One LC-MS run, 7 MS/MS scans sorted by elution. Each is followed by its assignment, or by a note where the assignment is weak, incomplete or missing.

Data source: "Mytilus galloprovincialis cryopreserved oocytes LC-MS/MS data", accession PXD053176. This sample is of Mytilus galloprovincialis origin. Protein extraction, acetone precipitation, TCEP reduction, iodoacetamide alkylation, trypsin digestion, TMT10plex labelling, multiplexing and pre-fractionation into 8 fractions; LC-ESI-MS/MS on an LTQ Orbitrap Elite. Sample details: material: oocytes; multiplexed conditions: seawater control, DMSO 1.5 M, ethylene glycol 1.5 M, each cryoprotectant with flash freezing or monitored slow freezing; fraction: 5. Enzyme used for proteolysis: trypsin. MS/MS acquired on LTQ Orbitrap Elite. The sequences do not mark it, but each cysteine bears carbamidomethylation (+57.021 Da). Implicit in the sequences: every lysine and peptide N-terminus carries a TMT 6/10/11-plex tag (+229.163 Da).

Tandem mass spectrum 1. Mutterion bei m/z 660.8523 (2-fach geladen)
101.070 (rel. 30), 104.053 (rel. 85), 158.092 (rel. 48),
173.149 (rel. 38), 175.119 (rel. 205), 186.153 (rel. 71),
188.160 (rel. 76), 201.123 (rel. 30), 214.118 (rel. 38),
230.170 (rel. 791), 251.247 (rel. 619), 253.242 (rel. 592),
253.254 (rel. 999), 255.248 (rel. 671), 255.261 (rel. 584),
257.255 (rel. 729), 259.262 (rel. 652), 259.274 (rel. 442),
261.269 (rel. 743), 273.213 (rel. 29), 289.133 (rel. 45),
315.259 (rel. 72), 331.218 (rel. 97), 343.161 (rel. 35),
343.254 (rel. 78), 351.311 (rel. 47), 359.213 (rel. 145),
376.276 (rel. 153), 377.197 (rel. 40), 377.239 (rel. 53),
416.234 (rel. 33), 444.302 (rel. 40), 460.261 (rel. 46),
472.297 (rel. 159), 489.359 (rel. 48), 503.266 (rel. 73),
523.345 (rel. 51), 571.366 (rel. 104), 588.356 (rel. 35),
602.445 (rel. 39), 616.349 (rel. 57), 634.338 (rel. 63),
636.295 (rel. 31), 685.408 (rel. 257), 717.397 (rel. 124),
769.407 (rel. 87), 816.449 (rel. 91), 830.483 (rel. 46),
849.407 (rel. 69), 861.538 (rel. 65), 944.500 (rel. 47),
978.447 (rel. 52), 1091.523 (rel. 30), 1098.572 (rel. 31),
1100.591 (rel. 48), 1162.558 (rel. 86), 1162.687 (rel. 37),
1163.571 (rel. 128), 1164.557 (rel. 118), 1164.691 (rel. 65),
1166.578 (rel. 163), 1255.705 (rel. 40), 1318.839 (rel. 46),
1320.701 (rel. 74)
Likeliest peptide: LEVNMQAMR
Confidence in the match: 0.90
Annotation: 101.070 imm Q | 104.053 imm M | 158.092 y1-NH3 | 175.119 y1 | 230.170 cleaved tag | 289.133 y2-NH3 | 315.259 a1 | 343.254 b1 | 377.197 y3 | 444.302 a2 | 472.297 b2 | 571.366 b3 | 636.295 y5 | 685.408 b4 | 816.449 b5 | 849.407 y7 | 944.500 b6 | 978.447 y8 | 1320.701 parent

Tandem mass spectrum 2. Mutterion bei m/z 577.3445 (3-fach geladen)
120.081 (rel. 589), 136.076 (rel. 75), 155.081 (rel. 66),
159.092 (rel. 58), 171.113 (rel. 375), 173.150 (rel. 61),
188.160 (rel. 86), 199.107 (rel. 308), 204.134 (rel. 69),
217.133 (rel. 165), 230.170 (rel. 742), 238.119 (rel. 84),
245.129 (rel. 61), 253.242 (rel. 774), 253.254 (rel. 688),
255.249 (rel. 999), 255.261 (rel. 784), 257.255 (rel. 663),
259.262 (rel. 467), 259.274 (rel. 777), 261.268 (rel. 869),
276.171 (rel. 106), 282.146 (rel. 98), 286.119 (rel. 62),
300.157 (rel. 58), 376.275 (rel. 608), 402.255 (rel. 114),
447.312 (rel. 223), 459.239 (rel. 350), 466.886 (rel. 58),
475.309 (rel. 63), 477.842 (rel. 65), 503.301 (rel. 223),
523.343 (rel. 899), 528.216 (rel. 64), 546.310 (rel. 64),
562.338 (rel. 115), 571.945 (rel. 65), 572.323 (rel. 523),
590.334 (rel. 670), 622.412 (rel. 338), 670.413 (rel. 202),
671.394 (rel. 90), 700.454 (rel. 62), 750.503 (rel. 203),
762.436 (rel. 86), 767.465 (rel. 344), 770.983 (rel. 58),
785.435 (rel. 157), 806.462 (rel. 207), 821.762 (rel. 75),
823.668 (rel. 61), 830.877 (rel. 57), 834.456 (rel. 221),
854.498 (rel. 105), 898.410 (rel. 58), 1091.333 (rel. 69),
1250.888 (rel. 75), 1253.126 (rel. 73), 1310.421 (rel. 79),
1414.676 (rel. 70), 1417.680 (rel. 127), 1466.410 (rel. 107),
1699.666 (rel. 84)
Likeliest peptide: NDLVNNLGTIAK
Confidence in the match: 0.90
Annotation: 230.170 cleaved tag | 376.275 y1 | 447.312 y2 | 459.239 b2 | 572.323 b3 | 671.394 b4 | 700.454 y5-H2O | 785.435 b5

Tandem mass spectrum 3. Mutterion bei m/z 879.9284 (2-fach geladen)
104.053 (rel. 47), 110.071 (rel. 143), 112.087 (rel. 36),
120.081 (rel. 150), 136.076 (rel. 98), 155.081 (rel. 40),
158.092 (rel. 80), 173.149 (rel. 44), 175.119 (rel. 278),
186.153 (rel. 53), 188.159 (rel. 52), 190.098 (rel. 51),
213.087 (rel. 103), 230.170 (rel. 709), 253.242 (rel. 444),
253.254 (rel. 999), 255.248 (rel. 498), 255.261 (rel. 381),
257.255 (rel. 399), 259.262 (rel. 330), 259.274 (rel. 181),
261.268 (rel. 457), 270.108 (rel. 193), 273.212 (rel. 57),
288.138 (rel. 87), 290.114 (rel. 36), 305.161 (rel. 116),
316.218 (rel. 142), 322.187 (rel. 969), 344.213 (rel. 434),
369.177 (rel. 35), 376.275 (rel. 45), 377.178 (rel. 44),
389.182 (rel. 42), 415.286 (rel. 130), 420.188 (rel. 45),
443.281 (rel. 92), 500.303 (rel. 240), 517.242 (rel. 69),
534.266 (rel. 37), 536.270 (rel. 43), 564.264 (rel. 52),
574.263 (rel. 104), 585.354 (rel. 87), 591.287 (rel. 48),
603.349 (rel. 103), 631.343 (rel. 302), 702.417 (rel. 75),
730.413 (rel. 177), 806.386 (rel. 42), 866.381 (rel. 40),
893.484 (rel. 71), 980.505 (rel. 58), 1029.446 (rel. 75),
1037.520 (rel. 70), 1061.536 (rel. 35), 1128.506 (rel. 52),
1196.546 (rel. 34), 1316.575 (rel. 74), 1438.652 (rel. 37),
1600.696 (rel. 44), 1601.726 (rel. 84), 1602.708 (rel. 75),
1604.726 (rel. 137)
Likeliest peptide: NVGMVYSGMGPDFR
Confidence in the match: 0.99
Annotation: 104.053 imm M | 112.087 imm R-NH3 | 120.081 imm F | 136.076 imm Y | 158.092 y1-NH3 | 175.119 y1 | 230.170 cleaved tag | 270.108 GPD internal | 288.138 VGM internal | 305.161 y2-NH3 | 316.218 a1 | 322.187 y2 | 344.213 b1 | 415.286 a2 | 420.188 y3-NH3 | 443.281 b2 | 500.303 b3 | 517.242 y4-NH3 | 534.266 y4 | 574.263 y5-NH3 | 591.287 y5 | 603.349 a4 | 631.343 b4 | 702.417 a5 | 730.413 b5 | 866.381 y8 | 980.505 b7 | 1029.446 y9 | 1037.520 b8 | 1128.506 y10 | 1316.575 y12

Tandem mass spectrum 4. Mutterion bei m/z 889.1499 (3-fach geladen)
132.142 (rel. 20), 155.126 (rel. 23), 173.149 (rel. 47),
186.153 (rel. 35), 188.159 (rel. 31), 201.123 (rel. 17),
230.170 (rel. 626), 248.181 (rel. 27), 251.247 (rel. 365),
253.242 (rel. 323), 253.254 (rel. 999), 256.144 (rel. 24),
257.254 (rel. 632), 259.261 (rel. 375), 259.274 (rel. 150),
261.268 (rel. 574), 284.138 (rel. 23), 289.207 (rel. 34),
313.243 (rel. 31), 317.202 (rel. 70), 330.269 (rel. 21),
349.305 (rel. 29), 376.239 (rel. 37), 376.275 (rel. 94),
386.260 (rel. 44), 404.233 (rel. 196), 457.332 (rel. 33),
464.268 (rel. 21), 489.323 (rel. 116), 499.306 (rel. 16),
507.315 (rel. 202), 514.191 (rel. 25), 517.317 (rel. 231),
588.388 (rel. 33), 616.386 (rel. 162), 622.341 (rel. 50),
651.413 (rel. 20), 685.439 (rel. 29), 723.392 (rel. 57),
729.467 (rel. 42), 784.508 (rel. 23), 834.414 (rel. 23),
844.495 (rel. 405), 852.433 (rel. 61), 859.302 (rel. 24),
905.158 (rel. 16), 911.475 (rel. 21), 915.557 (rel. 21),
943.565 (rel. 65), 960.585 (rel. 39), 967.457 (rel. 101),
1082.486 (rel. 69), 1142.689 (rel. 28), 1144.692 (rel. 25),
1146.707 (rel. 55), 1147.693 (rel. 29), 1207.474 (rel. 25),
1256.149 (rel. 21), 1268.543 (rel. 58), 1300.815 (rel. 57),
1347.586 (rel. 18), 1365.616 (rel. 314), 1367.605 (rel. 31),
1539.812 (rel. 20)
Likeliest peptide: SSIVLDVKPWDDETDMK
Confidence in the match: 0.99
Annotation: 230.170 cleaved tag | 289.207 a1 | 317.202 b1 | 376.239 a2 | 376.275 y1 | 404.233 b2 | 489.323 a3 | 499.306 b3-H2O | 507.315 y2 | 514.191 PWDD internal | 517.317 b3 | 588.388 a4 | 616.386 b4 | 622.341 y3 | 685.439 LDVK internal | 723.392 y4 | 729.467 b5 | 834.414 y5-H2O | 844.495 b6 | 852.433 y5 | 911.475 y11 2+ | 943.565 b7 | 967.457 y6 | 1082.486 y7 | 1300.815 b8 | 1365.616 y9

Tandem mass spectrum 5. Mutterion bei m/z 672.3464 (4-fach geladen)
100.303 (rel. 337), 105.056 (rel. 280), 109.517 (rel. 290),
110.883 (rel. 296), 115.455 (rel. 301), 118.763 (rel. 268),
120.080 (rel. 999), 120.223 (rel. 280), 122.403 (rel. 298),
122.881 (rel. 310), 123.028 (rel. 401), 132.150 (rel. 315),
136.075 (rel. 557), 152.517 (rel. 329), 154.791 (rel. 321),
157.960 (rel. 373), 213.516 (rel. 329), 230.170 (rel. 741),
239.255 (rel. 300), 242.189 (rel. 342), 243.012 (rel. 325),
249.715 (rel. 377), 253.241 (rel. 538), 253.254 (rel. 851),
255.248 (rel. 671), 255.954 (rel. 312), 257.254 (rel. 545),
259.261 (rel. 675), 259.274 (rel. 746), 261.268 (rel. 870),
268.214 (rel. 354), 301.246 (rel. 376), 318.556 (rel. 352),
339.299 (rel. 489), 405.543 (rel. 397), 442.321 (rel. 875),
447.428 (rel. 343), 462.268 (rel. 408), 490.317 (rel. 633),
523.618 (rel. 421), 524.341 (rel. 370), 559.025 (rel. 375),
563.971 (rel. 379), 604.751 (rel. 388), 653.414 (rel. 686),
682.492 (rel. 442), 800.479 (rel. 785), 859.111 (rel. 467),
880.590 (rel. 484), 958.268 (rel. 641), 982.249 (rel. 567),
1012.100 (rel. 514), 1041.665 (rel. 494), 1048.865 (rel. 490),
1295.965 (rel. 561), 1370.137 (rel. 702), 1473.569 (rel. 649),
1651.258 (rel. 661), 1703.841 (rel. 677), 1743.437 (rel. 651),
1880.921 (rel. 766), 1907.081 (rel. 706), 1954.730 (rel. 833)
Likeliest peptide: VIPNFMIQGGDFEQGNGYGGK
Confidence in the match: 0.60
Annotation: 120.080 imm F | 136.075 imm Y | 230.170 cleaved tag | 301.246 a1 | 442.321 b2 | 490.317 y3 | 653.414 b4 | 800.479 b5

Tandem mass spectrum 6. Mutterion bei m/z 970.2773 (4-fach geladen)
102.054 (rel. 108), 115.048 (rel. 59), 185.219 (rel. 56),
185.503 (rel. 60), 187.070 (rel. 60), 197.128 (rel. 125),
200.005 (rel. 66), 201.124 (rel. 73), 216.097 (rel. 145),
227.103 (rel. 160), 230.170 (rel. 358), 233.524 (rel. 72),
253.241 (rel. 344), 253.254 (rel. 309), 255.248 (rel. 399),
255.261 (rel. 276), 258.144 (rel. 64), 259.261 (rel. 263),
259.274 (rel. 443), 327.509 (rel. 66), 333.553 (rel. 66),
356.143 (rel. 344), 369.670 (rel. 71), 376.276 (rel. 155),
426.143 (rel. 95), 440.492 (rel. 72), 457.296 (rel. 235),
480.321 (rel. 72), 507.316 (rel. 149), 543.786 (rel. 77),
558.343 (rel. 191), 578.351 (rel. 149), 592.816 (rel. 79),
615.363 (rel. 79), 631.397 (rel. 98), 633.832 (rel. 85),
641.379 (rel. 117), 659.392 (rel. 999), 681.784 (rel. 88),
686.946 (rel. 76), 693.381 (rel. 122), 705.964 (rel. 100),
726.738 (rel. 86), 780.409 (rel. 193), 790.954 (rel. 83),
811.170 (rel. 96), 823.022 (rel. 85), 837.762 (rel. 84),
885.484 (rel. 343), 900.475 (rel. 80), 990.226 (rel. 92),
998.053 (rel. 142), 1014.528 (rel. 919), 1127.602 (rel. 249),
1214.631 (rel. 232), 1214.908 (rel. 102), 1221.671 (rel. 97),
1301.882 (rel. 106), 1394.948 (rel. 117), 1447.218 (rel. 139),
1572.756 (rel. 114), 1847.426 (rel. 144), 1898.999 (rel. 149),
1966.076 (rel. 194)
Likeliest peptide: QVTTPEEISQVATISANGDKTVGSLISDAMK
Confidence in the match: 0.90
Annotation: 102.054 imm E | 230.170 cleaved tag | 258.144 TVG internal | 356.143 PEE internal | 376.276 y1 | 457.296 b2 | 507.316 y2 | 558.343 b3 | 578.351 y3 | 631.397 a4 | 641.379 b4-H2O | 659.392 b4 | 693.381 y4 | 780.409 y5 | 885.484 b6 | 1014.528 b7 | 1127.602 b8 | 1214.631 b9

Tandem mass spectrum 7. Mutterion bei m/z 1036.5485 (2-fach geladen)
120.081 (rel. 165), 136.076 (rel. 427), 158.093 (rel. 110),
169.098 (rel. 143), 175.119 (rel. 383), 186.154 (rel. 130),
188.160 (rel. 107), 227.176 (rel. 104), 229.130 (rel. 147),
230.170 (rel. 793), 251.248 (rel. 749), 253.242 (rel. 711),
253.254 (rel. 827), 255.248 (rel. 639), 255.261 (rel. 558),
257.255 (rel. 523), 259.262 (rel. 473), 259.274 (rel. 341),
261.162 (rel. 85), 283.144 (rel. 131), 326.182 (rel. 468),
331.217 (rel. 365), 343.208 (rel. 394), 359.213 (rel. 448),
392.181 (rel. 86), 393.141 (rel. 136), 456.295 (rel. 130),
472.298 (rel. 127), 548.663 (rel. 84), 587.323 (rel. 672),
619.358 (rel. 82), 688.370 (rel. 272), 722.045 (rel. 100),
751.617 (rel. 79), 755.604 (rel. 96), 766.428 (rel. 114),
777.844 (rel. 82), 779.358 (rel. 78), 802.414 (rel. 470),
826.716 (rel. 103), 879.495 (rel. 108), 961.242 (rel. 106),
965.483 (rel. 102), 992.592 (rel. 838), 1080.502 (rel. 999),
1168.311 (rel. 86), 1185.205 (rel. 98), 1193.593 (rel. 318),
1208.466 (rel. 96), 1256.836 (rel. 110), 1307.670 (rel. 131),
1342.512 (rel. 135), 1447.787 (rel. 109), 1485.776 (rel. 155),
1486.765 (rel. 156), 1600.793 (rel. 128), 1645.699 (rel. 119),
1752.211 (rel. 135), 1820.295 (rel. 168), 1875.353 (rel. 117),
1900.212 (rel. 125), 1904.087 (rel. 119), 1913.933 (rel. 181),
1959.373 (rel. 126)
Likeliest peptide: ELDTNYDLLFYLPAR
Confidence in the match: 0.99
Annotation: 120.081 imm F | 136.076 imm Y | 158.093 y1-NH3 | 169.098 PA internal | 175.119 y1 | 227.176 LL internal | 229.130 y2-NH3 | 230.170 cleaved tag | 261.162 LF internal | 326.182 y3-NH3 | 331.217 a1 | 343.208 y3 | 359.213 b1 | 392.181 YDL internal | 393.141 NYD internal | 456.295 y4 | 472.298 b2 | 587.323 b3 | 619.358 y5 | 688.370 b4 | 766.428 y6 | 802.414 b5 | 879.495 y7 | 965.483 b6 | 992.592 y8 | 1080.502 b7 | 1193.593 b8 | 1485.776 y12 | 1600.793 y13